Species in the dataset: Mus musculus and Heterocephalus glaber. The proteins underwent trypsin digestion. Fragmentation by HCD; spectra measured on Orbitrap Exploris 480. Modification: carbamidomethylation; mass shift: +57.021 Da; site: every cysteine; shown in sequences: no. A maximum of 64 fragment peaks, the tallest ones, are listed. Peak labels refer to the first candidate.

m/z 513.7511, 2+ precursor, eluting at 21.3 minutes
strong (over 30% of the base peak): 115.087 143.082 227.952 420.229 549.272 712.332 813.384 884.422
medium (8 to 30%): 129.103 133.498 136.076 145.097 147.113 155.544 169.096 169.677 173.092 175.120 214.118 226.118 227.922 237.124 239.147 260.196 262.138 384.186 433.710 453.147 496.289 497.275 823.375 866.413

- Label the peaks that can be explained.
  147.113 (y1 +K), 260.196 (y2 +I), 420.229 (y3 +C), 549.272 (y4 +E), 712.332 (y5 +Y), 813.384 (y6 +T), 884.422 (y7 +A), 143.082 (b2 +AA), 214.118 (b3 +A), 129.103 (y1-H2O), 866.413 (y7-H2O), 433.710 (y7-H2O^2), 115.087 (a2), 145.097 (int AT-CO), 173.092 (int AT), 453.147 (int YEC), 136.076 (Y immonium)

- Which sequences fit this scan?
  AAATYECIK
P(correct): 99%
Next best: -